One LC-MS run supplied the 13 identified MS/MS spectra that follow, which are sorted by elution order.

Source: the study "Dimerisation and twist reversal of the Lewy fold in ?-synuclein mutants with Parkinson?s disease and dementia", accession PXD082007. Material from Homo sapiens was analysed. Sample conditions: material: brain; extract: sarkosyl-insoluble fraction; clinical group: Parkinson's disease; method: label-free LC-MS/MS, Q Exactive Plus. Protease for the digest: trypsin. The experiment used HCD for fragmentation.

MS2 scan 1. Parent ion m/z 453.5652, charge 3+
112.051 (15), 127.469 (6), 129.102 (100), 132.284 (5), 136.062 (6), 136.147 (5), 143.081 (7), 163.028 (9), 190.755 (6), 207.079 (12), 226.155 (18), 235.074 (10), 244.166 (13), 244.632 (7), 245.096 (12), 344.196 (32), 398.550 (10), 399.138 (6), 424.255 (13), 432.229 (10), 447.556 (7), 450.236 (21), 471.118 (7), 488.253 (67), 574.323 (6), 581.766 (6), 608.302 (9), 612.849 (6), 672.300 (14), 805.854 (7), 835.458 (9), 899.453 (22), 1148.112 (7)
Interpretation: M[Oxidation]SPKPDAKPM[Oxidation]PK 90%
Elemental formula: C58H99N15O18S2 | Theoretical neutral mass: 1357.6734 Da | Precursor error: +0.3 ppm | Residues whose order the peaks leave open: M1-S2, P3-K4, P5-D6, A7-K8, P9-M10, P11-K12
Fragment assignments: 129.102 y_1-H2O, 207.079 a_2, 226.155 y_2-H2O, 235.074 b_2, 244.166 y_2, 244.632 y_4++, 245.096 internal PM[Oxidation], 344.196 y_6++, 424.255 y_4-CH4SO, 432.229 precursor-CH4SO+++, 447.556 precursor-H2O+++, 450.236 y_8++, 488.253 y_4, 608.302 b_6-CH4SO, 672.300 b_6

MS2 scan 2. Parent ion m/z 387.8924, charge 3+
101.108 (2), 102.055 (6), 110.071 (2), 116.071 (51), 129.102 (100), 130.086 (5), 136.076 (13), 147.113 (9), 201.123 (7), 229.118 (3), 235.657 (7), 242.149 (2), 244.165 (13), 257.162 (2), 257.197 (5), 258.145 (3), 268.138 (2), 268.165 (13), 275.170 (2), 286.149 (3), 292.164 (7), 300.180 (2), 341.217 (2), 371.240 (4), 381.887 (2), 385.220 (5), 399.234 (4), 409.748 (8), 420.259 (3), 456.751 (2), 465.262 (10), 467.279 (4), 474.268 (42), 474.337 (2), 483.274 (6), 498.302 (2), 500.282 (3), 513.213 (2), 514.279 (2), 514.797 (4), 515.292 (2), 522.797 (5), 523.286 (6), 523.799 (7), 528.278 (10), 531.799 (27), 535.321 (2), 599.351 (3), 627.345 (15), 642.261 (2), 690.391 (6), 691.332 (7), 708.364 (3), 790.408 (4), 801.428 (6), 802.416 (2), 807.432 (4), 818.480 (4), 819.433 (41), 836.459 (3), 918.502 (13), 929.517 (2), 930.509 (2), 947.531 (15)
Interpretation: VERIEYKKP 99%
Elemental formula: C53H88N14O15 | Theoretical neutral mass: 1160.6554 Da | Precursor error: +0.0 ppm | Residues whose order the peaks leave open: none
Fragment assignments: 101.108 imm(K), 102.055 imm(E), 116.071 y_1, 136.076 imm(Y), 201.123 a_2, 229.118 b_2, 244.165 y_2, 268.165 y_4++, 381.887 precursor-H2O+++, 385.220 b_3, 399.234 internal ERI, 420.259 internal YKK, 467.279 y_7++, 498.302 b_4, 514.797 b_8-H2O++, 515.292 b_8-NH3++, 522.797 y_8-H2O++, 523.286 y_8-NH3++, 523.799 b_8++, 528.278 internal ERIE, 531.799 y_8++, 535.321 y_4, 599.351 a_5, 627.345 b_5, 790.408 b_6, 918.502 b_7

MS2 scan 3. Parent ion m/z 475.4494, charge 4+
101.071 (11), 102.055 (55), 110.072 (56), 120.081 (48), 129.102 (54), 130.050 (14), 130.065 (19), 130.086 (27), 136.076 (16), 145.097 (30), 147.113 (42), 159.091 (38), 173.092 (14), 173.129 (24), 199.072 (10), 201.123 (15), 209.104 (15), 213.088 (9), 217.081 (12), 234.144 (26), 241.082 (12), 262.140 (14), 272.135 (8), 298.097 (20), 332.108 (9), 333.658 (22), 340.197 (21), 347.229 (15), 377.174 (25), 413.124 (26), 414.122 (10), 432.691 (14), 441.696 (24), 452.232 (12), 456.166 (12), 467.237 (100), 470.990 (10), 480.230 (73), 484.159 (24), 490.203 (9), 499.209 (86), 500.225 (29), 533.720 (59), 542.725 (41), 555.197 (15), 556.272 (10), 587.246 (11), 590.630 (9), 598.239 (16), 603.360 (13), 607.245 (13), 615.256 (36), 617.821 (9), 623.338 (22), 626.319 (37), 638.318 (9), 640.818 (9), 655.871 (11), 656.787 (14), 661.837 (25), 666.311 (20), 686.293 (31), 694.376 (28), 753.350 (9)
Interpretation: RDAHWSEDSEADC[Carbamidomethyl]HAL 99%
Elemental formula: C77H111N25O30S | Theoretical neutral mass: 1897.7649 Da | Precursor error: +1.9 ppm | Residues whose order the peaks leave open: R1-D2, A3-H4, H14-L16
Fragment assignments: 102.055 imm(E), 110.072 imm(H), 159.091 imm(W), 199.072 internal SE-H2O, 209.104 internal AH, 217.081 internal SE, 272.135 b_2, 298.097 internal C[Carbamidomethyl]H, 332.108 internal SED, 333.658 b_5++, 340.197 y_3, 377.174 b_6++, 413.124 internal DC[Carbamidomethyl]H, 432.691 b_7-H2O++, 441.696 b_7++, 452.232 a_4, 480.230 b_4, 484.159 internal ADC[Carbamidomethyl]H, 490.203 b_8-H2O++, 499.209 b_8++, 500.225 y_4, 533.720 b_9-H2O++, 542.725 b_9++, 598.239 b_10-H2O++, 607.245 b_10++, 615.256 y_5, 638.318 a_5, 666.311 b_5, 686.293 y_6

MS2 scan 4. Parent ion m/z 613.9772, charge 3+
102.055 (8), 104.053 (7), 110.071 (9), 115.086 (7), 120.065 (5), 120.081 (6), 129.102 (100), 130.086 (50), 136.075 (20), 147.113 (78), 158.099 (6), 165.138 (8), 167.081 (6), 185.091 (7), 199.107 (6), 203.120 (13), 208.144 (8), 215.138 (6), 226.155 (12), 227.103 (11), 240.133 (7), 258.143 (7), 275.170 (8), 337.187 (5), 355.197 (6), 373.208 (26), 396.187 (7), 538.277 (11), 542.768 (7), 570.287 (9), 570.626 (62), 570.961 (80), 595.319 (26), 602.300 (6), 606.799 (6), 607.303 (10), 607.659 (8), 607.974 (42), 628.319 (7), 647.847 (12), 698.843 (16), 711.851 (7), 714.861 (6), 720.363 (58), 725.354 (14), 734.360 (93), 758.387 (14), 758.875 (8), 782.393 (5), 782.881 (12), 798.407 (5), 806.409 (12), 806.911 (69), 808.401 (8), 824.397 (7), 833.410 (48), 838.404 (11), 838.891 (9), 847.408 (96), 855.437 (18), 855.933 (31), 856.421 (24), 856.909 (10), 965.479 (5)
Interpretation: EMERPWVRQPSAPEK 99%
Elemental formula: C80H126N24O24S | Theoretical neutral mass: 1838.9098 Da | Precursor error: +0.0 ppm | Residues whose order the peaks leave open: M2-R4, P5-R8, P10-S11
Fragment assignments: 102.055 a_1, 104.053 imm(M), 129.102 y_1-H2O, 130.086 y_1-NH3, 147.113 y_1, 167.081 internal PS-H2O, 185.091 internal PS, 199.107 internal PE-CO, 227.103 internal PE, 258.143 y_2-H2O, 355.197 y_3-H2O, 373.208 y_3, 542.768 b_8++, 570.961 y_14+++, 606.799 b_9++, 607.974 precursor-H2O+++, 628.319 y_6, 647.847 y_11++, 698.843 b_11++, 725.354 b_12-H2O++, 734.360 b_12++, 782.881 b_13++, 838.404 b_14-H2O++, 838.891 b_14-NH3++, 847.408 b_14++, 855.933 y_14++

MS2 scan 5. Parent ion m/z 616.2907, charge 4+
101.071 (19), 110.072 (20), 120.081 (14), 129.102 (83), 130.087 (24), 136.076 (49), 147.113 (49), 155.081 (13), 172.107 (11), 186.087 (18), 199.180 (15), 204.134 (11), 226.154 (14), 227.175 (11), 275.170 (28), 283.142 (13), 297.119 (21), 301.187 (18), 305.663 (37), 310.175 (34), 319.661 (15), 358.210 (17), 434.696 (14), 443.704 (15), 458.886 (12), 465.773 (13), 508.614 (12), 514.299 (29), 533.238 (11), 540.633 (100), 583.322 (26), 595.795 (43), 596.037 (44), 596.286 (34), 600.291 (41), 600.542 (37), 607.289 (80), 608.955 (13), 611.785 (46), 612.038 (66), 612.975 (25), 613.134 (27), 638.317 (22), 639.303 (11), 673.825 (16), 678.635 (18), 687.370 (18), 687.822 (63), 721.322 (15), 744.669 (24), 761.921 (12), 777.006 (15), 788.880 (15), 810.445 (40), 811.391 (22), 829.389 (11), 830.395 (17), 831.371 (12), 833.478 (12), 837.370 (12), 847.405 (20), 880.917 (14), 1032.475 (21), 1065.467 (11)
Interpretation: RSAWHTM[Oxidation]MVSQGRDGYPGAGPGK 90%
Elemental formula: C104H160N34O32S2 | Theoretical neutral mass: 2461.1379 Da | Precursor error: -1.7 ppm | Residues whose order the peaks leave open: R1-H5, T6-M7, M8-V9, S10-Y16, P17-G18
Fragment assignments: 101.071 imm(Q), 110.072 imm(H), 129.102 y_1-H2O, 130.087 y_1-NH3, 136.076 imm(Y), 147.113 y_1, 186.087 internal GAG, 204.134 y_2, 283.142 internal PGAG, 301.187 y_3, 319.661 b_5++, 358.210 y_4, 434.696 b_7-H2O++, 443.704 b_7++, 583.322 y_7, 600.291 precursor-CH4SO++++, 600.542 precursor-CH4SO++++ M+1, 608.955 y_18+++, 611.785 precursor-H2O++++, 612.038 precursor-NH3++++, 638.317 b_5, 673.825 y_14++, 678.635 b_18+++, 721.322 b_20+++, 788.880 y_16++

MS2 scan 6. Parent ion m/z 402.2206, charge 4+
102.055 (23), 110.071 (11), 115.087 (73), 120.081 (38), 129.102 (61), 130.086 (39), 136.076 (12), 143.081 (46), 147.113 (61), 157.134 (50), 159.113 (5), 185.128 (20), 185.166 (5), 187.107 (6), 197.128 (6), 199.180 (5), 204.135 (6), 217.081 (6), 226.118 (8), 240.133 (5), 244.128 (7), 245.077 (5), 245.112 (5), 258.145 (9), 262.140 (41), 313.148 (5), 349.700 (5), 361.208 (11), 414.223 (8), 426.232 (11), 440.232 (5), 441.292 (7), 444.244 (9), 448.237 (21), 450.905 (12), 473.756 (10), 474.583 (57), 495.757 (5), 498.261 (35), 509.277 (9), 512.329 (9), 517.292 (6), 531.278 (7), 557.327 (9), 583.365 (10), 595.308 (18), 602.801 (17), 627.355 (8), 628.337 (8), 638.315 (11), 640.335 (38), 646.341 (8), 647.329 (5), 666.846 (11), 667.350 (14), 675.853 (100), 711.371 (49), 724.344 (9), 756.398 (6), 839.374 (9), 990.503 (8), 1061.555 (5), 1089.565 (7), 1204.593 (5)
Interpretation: LAAAGRVKDEFSVDK 99%
Elemental formula: C70H116N20O23 | Theoretical neutral mass: 1604.8522 Da | Precursor error: +0.7 ppm | Residues whose order the peaks leave open: G5-K8
Fragment assignments: 102.055 imm(E), 115.087 internal AA-CO, 120.081 imm(F), 129.102 y_1-H2O, 130.086 y_1-NH3, 143.081 internal AA, 147.113 y_1, 157.134 a_2, 159.113 internal SV-CO, 185.128 b_2, 187.107 internal SV, 217.081 internal DE-CO, 244.128 y_2-H2O, 245.077 internal DE, 245.112 y_2-NH3, 262.140 y_2, 361.208 y_3, 441.292 internal GRVK, 448.237 y_4, 450.905 y_12+++, 474.583 y_13+++, 498.261 y_14+++, 595.308 y_5, 640.335 y_11++, 666.846 y_12-H2O++, 667.350 y_12-H2O++ M+1, 675.853 y_12++, 711.371 y_13++, 724.344 y_6, 839.374 y_7

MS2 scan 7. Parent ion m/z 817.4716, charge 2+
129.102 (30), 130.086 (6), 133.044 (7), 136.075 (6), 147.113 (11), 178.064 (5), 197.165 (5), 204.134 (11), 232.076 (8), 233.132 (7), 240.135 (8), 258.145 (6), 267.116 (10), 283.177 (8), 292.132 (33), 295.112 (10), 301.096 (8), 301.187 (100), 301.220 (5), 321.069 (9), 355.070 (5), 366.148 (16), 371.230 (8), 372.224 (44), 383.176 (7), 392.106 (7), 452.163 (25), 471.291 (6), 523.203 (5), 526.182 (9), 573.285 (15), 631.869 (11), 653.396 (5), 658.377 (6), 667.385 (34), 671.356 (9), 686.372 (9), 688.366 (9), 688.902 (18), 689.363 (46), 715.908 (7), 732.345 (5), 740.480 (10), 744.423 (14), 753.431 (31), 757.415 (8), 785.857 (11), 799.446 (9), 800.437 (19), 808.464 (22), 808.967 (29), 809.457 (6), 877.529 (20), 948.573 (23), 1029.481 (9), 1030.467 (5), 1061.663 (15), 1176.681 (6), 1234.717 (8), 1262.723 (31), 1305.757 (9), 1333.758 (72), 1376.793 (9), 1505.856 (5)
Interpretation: KELSDIAHRIVAPGK 99%
Elemental formula: C72H124N22O21 | Theoretical neutral mass: 1632.9311 Da | Precursor error: -1.5 ppm | Residues whose order the peaks leave open: R9-I10
Fragment assignments: 129.102 y_1-H2O, 130.086 y_1-NH3, 147.113 y_1, 204.134 y_2, 240.135 b_2-H2O, 258.145 b_2, 283.177 y_3-H2O, 301.187 y_3, 371.230 b_3, 372.224 y_4, 471.291 y_5, 573.285 b_5, 631.869 b_11++, 658.377 b_12-H2O++, 667.385 b_12++, 686.372 b_6, 688.902 y_13++, 715.908 b_13++, 740.480 y_7, 744.423 b_14++, 753.431 y_14++, 757.415 b_7, 808.464 precursor-H2O++, 808.967 precursor-NH3++, 877.529 y_8, 948.573 y_9, 1061.663 y_10, 1176.681 y_11, 1262.723 b_11, 1305.757 a_12, 1333.758 b_12, 1376.793 y_13, 1505.856 y_14

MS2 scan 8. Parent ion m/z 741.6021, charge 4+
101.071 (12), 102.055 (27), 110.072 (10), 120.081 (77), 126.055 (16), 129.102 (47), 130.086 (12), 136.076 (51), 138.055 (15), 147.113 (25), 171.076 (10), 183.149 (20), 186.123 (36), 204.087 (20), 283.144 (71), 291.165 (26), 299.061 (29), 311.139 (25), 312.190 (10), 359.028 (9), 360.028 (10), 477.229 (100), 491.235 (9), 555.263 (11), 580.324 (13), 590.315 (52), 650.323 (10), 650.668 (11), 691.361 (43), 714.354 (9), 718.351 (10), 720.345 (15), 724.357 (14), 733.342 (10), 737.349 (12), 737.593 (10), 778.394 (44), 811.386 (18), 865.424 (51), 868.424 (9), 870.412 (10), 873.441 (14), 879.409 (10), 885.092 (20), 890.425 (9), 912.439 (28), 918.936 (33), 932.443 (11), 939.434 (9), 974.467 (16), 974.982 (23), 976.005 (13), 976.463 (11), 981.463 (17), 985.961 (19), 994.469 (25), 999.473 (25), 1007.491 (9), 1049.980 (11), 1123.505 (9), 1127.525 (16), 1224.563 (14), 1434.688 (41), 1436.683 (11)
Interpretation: FYLRAC[Carbamidomethyl]TSQGC[Carbamidomethyl]GKPITEESSTLGEGSK 99%
Elemental formula: C124H199N35O45S2 | Theoretical neutral mass: 2962.3801 Da | Precursor error: -0.3 ppm | Residues whose order the peaks leave open: L3-R4, A5-C6, C11-K13, P14-I15, G23-E24, G25-S26
Fragment assignments: 101.071 imm(Q), 102.055 imm(E), 120.081 imm(F), 129.102 y_1-H2O, 130.086 y_1-NH3, 136.076 imm(Y), 147.113 y_1, 186.123 internal GK, 283.144 a_2, 291.165 y_3, 311.139 b_2, 312.190 internal PIT, 477.229 y_5, 491.235 b_8-H2O++, 555.263 b_9-H2O++, 580.324 b_4, 590.315 y_6, 691.361 y_7, 737.349 precursor-NH3++++, 737.593 precursor-NH3++++ M+1, 778.394 y_8, 811.386 b_6, 865.424 y_9, 870.412 b_15++, 885.092 y_25+++, 890.425 y_17++, 912.439 b_7, 918.936 y_18++, 939.434 y_26+++, 976.463 y_10-H2O, 981.463 b_8-H2O, 994.469 y_10, 999.473 b_8, 1049.980 b_18++, 1123.505 y_11, 1127.525 b_9, 1224.563 y_12, 1434.688 y_14

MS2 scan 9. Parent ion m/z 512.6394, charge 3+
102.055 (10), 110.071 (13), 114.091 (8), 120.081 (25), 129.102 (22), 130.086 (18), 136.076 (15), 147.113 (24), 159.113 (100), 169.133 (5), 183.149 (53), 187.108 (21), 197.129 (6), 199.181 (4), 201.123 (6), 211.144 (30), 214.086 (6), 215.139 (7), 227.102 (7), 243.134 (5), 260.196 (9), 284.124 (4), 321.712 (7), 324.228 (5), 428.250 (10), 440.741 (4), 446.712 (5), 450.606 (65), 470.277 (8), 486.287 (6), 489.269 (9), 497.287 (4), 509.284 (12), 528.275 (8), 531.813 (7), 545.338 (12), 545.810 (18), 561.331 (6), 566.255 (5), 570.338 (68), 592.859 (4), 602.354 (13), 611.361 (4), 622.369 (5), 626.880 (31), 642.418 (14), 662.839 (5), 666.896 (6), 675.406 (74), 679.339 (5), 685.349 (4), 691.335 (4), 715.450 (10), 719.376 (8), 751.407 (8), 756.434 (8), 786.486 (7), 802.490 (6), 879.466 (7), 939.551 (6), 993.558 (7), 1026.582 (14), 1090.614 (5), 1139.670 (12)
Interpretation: SVPIISHSRWLLK 99%
Elemental formula: C72H118N20O17 | Theoretical neutral mass: 1534.8984 Da | Precursor error: -1.3 ppm | Residues whose order the peaks leave open: S1-V2, S8-L11
Fragment assignments: 110.071 imm(H), 129.102 y_1-H2O, 130.086 y_1-NH3, 147.113 y_1, 159.113 a_2, 169.133 internal VP-CO, 183.149 internal PI-CO, 187.108 b_2, 197.129 internal VP, 201.123 internal IS, 211.144 internal PI, 260.196 y_2, 324.228 internal PII, 450.606 y_11+++, 470.277 y_7++, 561.331 y_9-H2O++, 570.338 y_9++, 626.880 y_10++, 666.896 y_11-NH3++, 675.406 y_11++, 802.490 y_6, 939.551 y_7, 1026.582 y_8, 1139.670 y_9

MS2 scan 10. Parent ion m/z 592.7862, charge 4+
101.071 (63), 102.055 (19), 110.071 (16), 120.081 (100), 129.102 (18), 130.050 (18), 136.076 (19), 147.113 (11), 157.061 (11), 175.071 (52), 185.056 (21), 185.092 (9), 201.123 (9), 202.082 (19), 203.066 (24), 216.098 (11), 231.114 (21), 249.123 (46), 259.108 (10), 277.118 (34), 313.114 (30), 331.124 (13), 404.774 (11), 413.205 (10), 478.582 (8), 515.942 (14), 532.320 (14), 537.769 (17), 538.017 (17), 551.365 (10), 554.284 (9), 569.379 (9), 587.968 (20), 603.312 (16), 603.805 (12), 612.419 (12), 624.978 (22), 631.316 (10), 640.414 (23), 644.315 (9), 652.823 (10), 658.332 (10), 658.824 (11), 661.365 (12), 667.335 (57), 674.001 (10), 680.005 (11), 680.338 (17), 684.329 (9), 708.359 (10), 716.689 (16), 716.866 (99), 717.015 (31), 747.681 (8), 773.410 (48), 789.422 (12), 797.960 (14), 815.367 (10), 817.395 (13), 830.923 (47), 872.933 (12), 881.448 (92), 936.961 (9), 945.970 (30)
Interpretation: DSQFETDIVQRMEQETQRK 99%
Elemental formula: C97H158N30O37S | Theoretical neutral mass: 2367.1125 Da | Precursor error: +1.4 ppm | Residues whose order the peaks leave open: D1-S2, Q10-E13, T16-R18
Fragment assignments: 101.071 imm(Q), 102.055 imm(E), 120.081 imm(F), 129.102 y_1-H2O, 147.113 y_1, 175.071 a_2, 185.056 b_2-H2O, 203.066 b_2, 216.098 internal SQ, 249.123 internal FE-CO, 259.108 internal FE-H2O, 277.118 internal FE, 313.114 b_3-H2O, 331.124 b_3, 515.942 y_12+++, 532.320 y_4, 554.284 y_13+++, 587.968 y_14+++, 658.332 y_10-H2O++, 658.824 y_10-NH3++, 661.365 y_5, 667.335 y_10++, 680.005 y_16+++, 680.338 y_16+++ M+1, 708.359 y_11-NH3++, 716.866 y_11++, 773.410 y_12++, 789.422 y_6, 830.923 y_13++, 872.933 y_14-NH3++, 881.448 y_14++, 936.961 y_15-H2O++, 945.970 y_15++

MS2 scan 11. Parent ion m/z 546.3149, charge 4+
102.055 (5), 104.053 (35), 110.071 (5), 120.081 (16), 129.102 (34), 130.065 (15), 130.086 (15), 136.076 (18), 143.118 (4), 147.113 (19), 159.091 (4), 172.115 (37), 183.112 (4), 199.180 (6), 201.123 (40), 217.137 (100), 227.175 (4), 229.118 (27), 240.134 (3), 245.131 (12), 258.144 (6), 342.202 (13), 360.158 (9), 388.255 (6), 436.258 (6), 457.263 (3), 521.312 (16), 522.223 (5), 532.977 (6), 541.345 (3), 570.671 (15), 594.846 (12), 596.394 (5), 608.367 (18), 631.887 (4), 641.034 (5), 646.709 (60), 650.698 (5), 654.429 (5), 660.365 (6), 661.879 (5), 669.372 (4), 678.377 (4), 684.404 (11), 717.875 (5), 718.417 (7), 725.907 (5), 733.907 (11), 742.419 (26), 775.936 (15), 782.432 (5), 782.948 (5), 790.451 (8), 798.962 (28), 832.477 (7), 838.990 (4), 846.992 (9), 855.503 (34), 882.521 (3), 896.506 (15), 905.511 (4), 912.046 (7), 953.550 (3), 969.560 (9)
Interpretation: MIDLIIPRGSSQLVRDIQK 90%
Elemental formula: C95H168N28O28S | Theoretical neutral mass: 2181.2304 Da | Precursor error: +0.1 ppm | Residues whose order the peaks leave open: P7-D16, I17-Q18
Fragment assignments: 104.053 imm(M), 129.102 y_1-H2O, 130.086 y_1-NH3, 147.113 y_1, 199.180 internal LI-CO, 201.123 internal ID-CO, 217.137 a_2, 227.175 internal LI, 229.118 internal ID, 245.131 b_2, 258.144 y_2-NH3, 342.202 internal IDL, 360.158 b_3, 388.255 y_3, 532.977 y_14+++, 570.671 y_15+++, 608.367 y_16+++, 646.709 y_17+++, 684.404 y_18+++, 733.907 y_13-NH3++, 742.419 y_13++, 790.451 y_14-NH3++, 798.962 y_14++, 846.992 y_15-NH3++, 855.503 y_15++, 912.046 y_16++, 969.560 y_17++

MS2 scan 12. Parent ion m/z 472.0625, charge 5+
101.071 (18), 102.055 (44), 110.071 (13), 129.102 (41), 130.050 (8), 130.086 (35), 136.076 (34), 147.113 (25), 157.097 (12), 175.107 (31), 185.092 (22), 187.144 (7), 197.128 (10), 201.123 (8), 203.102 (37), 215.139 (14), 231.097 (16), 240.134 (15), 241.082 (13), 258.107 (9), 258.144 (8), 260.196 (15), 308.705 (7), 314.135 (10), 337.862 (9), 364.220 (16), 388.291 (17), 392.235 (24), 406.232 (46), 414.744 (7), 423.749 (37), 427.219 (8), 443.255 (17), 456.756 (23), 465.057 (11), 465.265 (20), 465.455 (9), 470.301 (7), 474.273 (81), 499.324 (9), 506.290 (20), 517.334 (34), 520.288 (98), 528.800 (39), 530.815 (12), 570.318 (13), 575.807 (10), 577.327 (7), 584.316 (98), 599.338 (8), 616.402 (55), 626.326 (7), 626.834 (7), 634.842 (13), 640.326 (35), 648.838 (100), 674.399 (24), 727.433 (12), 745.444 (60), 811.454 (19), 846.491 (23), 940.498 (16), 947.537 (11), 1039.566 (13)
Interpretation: YQRLLHEVQELTTEVEKIK 99%
Elemental formula: C105H174N28O33 | Theoretical neutral mass: 2355.2798 Da | Precursor error: -1.6 ppm | Residues whose order the peaks leave open: Y1-L5
Fragment assignments: 101.071 imm(Q), 102.055 imm(E), 110.071 imm(H), 129.102 y_1-H2O, 130.086 y_1-NH3, 136.076 imm(Y), 147.113 y_1, 175.107 internal TT-CO, 185.092 internal TT-H2O, 187.144 internal LT-CO, 197.128 internal LT-H2O, 203.102 internal TT, 215.139 internal LT, 231.097 internal TE, 240.134 internal EK-H2O, 258.107 internal QE, 258.144 internal EK, 260.196 y_2, 308.705 y_5++, 364.220 y_6-H2O++, 388.291 y_3, 406.232 b_6++, 414.744 y_7-H2O++, 423.749 y_7++, 465.265 y_8-H2O++, 474.273 y_8++, 499.324 y_4-H2O, 517.334 y_4, 520.288 b_8++, 530.815 y_9++, 575.807 b_9-NH3++, 584.316 b_9++, 616.402 y_5, 640.326 b_10-NH3++, 648.838 b_10++, 674.399 b_5, 727.433 y_6-H2O, 745.444 y_6, 811.454 b_6, 846.491 y_7, 940.498 b_7, 947.537 y_8, 1039.566 b_8

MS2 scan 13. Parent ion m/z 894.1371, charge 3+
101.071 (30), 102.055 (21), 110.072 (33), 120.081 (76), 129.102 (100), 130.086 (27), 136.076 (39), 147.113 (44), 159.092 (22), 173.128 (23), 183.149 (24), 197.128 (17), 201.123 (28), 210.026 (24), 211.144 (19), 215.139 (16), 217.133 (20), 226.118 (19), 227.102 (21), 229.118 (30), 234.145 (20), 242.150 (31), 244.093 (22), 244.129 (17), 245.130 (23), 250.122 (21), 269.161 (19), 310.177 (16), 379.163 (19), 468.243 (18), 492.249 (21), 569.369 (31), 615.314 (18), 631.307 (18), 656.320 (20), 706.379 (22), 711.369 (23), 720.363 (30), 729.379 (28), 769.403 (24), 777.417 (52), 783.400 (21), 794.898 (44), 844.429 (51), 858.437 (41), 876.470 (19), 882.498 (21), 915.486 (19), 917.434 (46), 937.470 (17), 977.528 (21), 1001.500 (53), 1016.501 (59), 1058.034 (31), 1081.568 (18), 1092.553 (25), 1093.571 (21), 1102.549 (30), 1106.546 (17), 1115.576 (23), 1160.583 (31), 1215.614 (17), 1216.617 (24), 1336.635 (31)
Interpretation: VEGELQLIQALQNEVVSQASFYSK 90%
Elemental formula: C119H190N30O40 | Theoretical neutral mass: 2679.3756 Da | Precursor error: +5.2 ppm | Residues whose order the peaks leave open: V1-E2, G3-Q6, Q9-A10, L11-E14, S17-A19, S20-Y22
Fragment assignments: 101.071 imm(Q), 102.055 imm(E), 120.081 imm(F), 129.102 y_1-H2O, 130.086 y_1-NH3, 136.076 imm(Y), 147.113 y_1, 201.123 a_2, 229.118 b_2, 234.145 y_2, 631.307 y_5, 656.320 b_6, 769.403 b_7, 882.498 b_8, 917.434 y_8, 1016.501 y_9, 1081.568 b_10, 1115.576 y_10